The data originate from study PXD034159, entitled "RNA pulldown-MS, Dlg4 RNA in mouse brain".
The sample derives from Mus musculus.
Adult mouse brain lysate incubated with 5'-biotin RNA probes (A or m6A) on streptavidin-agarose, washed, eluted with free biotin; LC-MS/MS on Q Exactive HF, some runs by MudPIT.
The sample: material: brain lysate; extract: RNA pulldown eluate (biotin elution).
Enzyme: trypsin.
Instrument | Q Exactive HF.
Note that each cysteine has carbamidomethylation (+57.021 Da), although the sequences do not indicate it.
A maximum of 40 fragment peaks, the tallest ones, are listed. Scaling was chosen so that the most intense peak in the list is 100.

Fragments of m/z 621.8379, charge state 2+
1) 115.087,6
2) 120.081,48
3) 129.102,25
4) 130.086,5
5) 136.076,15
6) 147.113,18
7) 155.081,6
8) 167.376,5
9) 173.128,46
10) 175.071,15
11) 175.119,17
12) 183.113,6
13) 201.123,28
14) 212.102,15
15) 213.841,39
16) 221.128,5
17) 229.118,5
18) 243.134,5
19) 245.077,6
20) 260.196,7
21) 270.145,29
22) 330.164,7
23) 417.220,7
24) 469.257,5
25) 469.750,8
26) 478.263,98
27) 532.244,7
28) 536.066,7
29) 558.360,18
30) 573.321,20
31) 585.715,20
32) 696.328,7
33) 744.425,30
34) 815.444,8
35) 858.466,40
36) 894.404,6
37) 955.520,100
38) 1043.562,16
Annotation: 147.113 = y1 +K | 260.196 = y2 +L | 558.360 = y5 +GLQ | 744.425 = y7 +GE | 858.466 = y8 +N | 955.520 = y9 +P | 478.263 = y9++ | 175.071 = b2 +SS | 129.102 = y1-H2O | 130.086 = y1-NH3 | 469.257 = y9-H2O++ | 469.750 = y9-NH3++ | 270.145 = b3-H2O | 173.128 = internal-SL-CO | 183.113 = internal-SL-H2O | 201.123 = internal-SL | 212.102 = internal-PN
Rank 1: SSLPNGEGLQLK (prob. 0.99)
Mods: none
Share of listed intensity explained: 65%
Source protein: Protein phosphatase 1H (Ppm1h, Q3UYC0)
Species: Mus musculus
Observed mass: 1241.661 Da
Residues the ladder does not order: G6-E7, G8-Q10